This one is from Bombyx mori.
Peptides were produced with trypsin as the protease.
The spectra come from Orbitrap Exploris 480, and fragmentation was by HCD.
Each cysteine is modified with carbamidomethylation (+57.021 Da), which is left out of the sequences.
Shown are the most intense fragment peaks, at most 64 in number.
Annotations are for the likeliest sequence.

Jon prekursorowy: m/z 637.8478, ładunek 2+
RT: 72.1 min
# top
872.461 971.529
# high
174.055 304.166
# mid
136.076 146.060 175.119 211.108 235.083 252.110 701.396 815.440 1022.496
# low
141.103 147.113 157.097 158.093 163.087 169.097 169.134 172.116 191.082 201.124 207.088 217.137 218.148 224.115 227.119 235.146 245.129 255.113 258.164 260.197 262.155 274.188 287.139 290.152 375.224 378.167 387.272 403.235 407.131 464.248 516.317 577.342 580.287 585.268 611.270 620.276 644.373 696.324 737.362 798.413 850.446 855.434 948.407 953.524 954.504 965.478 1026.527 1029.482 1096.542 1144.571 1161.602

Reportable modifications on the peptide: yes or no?
Yes, it is modified: oxidation to kynurenine on W2.

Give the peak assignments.
175.119  y1 +R
274.188  y2 +V
387.272  y3 +I
516.317  y4 +E
644.373  y5 +Q
701.396  y6 +G
815.440  y7 +N
872.461  y8 +G
971.529  y9 +V
1161.602  y10 +W[Trp->Kynurenin]
304.166  b2 +LW[Trp->Kynurenin]
403.235  b3 +V
158.093  y1-NH3
798.413  y7-NH3
855.434  y8-NH3
953.524  y9-H2O
954.504  y9-NH3
1144.571  y10-NH3
157.097  VG internal
262.155  W[Trp->Kynurenin]V-CO internal
290.152  W[Trp->Kynurenin]V internal

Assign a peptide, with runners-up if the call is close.
LW[Trp->Kynurenin]VGNGQEIVR
ID confidence: highly likely, 90%
Competing matches: nothing close